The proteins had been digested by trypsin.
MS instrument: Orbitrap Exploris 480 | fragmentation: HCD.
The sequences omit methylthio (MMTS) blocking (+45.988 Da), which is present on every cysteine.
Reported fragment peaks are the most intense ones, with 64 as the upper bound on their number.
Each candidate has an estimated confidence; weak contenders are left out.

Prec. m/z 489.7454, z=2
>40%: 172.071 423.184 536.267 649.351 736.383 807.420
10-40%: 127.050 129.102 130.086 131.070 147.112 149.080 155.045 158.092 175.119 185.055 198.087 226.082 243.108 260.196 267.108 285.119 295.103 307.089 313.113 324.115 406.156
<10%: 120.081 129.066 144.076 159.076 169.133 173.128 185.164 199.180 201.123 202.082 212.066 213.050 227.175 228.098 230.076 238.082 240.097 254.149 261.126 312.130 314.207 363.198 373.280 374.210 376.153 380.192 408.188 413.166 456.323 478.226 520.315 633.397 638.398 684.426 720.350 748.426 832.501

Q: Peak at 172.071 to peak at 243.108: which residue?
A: The match is alanine (A): gap 71.037, residue mass 71.037.

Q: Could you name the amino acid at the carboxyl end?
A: R (arginine).

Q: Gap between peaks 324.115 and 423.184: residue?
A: Gap: 99.069 | Match: valine (V) | Residue mass: 99.068

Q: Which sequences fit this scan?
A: GNASLIVCR
Confidence: 99%
Not ruled out: none close

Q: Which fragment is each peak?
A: 172.071 (b2), 536.267 (y4), 736.383 (y6), 649.351 (y5), 423.184 (y3), 807.420 (y7), 155.045 (b2-NH3), 175.119 (y1), 307.089 (y2-NH3), 243.108 (b3), 324.115 (y2), 313.113 (b4-NH3), 226.082 (b3-NH3), 158.092 (y1-NH3), 406.156 (y3-NH3), 201.123 (internal-SL), 173.128 (internal-SL-CO), 199.180 (internal-LI-CO), 314.207 (internal-SLI), 144.076 (a2), 227.175 (internal-LI), 312.130 (b4-H2O), 159.076 (internal-AS)

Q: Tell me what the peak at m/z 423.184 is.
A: The signal at m/z 423.184 corresponds to y3, namely the last 3 residues (VCR), charge 1+.

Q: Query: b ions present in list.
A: b2 and b3.

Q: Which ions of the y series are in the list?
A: y1, y2, y3, y4, y5, y6 and y7.